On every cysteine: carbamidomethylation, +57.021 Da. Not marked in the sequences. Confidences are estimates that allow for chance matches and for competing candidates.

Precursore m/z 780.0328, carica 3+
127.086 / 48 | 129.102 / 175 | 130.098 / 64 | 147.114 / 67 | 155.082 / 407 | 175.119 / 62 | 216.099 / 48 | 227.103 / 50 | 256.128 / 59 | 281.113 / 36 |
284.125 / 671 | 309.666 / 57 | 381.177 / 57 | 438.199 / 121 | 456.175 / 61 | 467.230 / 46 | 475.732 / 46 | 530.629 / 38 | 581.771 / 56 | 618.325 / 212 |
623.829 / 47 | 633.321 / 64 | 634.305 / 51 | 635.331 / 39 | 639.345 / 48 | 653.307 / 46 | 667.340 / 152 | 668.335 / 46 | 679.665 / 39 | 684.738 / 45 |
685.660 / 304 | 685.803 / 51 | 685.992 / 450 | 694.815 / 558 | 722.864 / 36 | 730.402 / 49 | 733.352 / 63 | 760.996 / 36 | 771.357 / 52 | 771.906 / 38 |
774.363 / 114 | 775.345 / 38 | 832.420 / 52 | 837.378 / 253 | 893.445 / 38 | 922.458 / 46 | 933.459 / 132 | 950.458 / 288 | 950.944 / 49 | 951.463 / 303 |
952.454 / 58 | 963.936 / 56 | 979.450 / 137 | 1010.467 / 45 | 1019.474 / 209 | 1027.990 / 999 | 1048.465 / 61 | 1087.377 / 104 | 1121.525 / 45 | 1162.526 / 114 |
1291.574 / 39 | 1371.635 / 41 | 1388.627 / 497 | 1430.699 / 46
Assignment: PGEPGPSTNIPENDTVDGREEK [very strong]
PTMs: none; Theoretical neutral mass: 2337.0721 Da; Matched intensity: 81%; Bonds covered: 13 of 21; Order taken from the database: P1-G2, P6-N9, N13-D14, G18-E21
Annotation: 127.086 -> a2, 129.102 -> y1-H2O, 147.114 -> y1, 155.082 -> b2, 216.099 -> TN internal, 227.103 -> EP internal, 256.128 -> a3, 284.125 -> b3, 309.666 -> y5++, 381.177 -> b4, 438.199 -> b5, 456.175 -> PEND internal, 467.230 -> y8++, 581.771 -> y10++, 618.325 -> y5, 685.660 -> y19+++, 685.803 -> y12-H2O++, 685.992 -> y19+++ isotope, 694.815 -> y12++, 733.352 -> y6, 774.363 -> precursor-NH3+++, 832.420 -> y7, 837.378 -> b9, 922.458 -> a10, 933.459 -> y8, 950.458 -> b10, 950.944 -> y17++, 951.463 -> b10 isotope, 979.450 -> y18++, 1019.474 -> y19-NH3++, 1027.990 -> y19++, 1162.526 -> y10, 1291.574 -> y11, 1388.627 -> y12

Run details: Sample organism: Homo sapiens. Recorded for this sample: strain: HCC1143; material: cells; extract: HLA class I bound peptides (immunoprecipitation); method: Q Exactive. Fragmentation type: HCD.